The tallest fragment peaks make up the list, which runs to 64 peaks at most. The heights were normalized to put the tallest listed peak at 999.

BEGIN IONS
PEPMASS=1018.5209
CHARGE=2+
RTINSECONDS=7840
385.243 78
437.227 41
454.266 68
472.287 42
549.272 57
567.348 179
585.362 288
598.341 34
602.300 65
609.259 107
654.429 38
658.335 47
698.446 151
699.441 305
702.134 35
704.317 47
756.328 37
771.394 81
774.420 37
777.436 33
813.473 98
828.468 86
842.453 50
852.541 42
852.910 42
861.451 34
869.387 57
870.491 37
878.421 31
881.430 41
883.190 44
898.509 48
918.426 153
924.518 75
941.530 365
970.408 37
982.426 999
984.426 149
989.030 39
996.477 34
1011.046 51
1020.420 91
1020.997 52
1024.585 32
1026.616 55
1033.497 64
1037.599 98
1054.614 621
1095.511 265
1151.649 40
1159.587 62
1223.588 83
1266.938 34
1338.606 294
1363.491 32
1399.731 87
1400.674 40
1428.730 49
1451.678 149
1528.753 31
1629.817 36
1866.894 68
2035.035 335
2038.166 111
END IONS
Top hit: AVITSLLDQIPEM(+15.99)FADTR
Assignment confidence: 90%
PTMs: oxidation on M13; Chemical formula: C89H146N22O30S; Calculated mass: 2035.0296 Da; Precursor mass error: -1.2 ppm; Backbone bonds with an ion: 8 of 17; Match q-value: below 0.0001; Protein match: Protein transport protein Sec24C (SEC24C, P53992); Residues: 596-613; Neutral mass: 2035.027 Da; Order not shown by the fragments: A1-T4, S5-L6, M13-R18
Fragment assignments: [(385.243, "b4"), (454.266, "b5-H2O"), (567.348, "b6-H2O"), (585.362, "b6"), (698.446, "b7"), (756.328, "y6"), (813.473, "b8"), (918.426, "y8-CH4SO"), (924.518, "b9-NH3"), (941.530, "b9"), (982.426, "y8"), (1026.616, "a10"), (1037.599, "b10-NH3"), (1054.614, "b10"), (1095.511, "y9"), (1151.649, "b11"), (1223.588, "y10"), (1338.606, "y11"), (1451.678, "y12")]

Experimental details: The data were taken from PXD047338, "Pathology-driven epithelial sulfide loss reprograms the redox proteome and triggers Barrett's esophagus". Source organism: Homo sapiens. The sample: material: esophageal biopsy. The protease used was trypsin. Instrument for these spectra: timsTOF Pro 2.